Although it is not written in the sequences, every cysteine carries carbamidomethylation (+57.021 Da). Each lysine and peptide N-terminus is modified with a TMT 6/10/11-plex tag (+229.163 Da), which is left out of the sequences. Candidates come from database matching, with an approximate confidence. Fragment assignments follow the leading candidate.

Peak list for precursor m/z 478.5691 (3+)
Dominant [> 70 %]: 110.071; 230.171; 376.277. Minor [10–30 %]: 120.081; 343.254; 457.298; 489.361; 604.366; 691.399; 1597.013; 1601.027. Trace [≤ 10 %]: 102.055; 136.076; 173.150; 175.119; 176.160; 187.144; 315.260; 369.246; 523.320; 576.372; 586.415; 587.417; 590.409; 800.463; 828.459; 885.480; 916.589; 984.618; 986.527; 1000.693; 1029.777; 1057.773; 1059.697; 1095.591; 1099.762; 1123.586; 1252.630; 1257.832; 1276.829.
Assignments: {"b1 +L": 343.254, "b2 +N": 457.298, "b3 +F": 604.366, "b4 +S": 691.399, "b5 +H": 828.459, "b6 +G": 885.480, "b7 +T": 986.527, "b8 +H": 1123.586, "b9 +E": 1252.630, "a1": 315.260, "a3": 576.372, "a5": 800.463, "a8": 1095.591, "imm(E)": 102.055, "imm(H)": 110.071, "imm(F)": 120.081, "imm(Y)": 136.076, "intact tag": 230.171}
Possible identities: {"LNFSHGTHEY": 0.90}
Modifications: only the fixed ones; Calculated mass: 1432.6938 Da; Matched intensity: 54%; Bonds covered: 9 of 9; Precursor neutral mass: 1432.685 Da; Order taken from the database: none

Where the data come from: Biological source: Homo sapiens. Proteins were digested with trypsin. The measurements were made on Q Exactive HF-X. The peak lists were processed by MaxQuant, which moves fragments of known charge to their 1+ m/z.